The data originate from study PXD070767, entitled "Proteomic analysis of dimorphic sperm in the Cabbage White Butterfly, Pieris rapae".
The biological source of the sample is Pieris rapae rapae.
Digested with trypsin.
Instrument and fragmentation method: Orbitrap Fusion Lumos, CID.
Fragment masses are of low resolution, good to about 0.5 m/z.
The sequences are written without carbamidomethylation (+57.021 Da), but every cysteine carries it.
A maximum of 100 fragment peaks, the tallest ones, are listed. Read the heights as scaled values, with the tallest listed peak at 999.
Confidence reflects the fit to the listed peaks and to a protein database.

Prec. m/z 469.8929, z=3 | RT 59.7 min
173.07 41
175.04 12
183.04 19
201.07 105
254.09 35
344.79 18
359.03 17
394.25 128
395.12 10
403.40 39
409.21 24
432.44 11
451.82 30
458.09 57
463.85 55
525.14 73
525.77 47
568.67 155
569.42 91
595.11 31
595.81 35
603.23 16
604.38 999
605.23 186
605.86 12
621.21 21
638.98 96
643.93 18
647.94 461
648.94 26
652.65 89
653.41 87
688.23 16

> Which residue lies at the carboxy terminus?
The residue is arginine (R).

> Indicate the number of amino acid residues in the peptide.
Residues: 13.

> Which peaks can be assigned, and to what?
394.25 is y7 2+, 451.82 is y8 2+ +D, 525.14 is y9 2+ +F, 568.67 is y10 2+ +S, 604.38 is y11 2+ +A, 403.40 is y11 3+, 647.94 is y12 2+ +S, 201.07 is b2 +LS, 621.21 is b6, 638.98 is y12-H2O 2+, 173.07 is a2

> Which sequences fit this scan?
LSASFDVGGHFDR
Confidence: 99%
Alternatives: none

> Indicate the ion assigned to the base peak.
The identity of the m/z 604.38 peak is y11 2+: the last 11 residues (ASFDVGGHFDR), charge 2+.

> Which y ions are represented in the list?
y7, y8, y9, y10, y11 and y12.

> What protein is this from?
Uncharacterized protein (PIBRA_LOCUS9432, A0A9P0TKD3, Pieris brassicae), residues 482 to 494; it is shared, with other genes numbering 1.

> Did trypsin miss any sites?
Missed cleavages: none.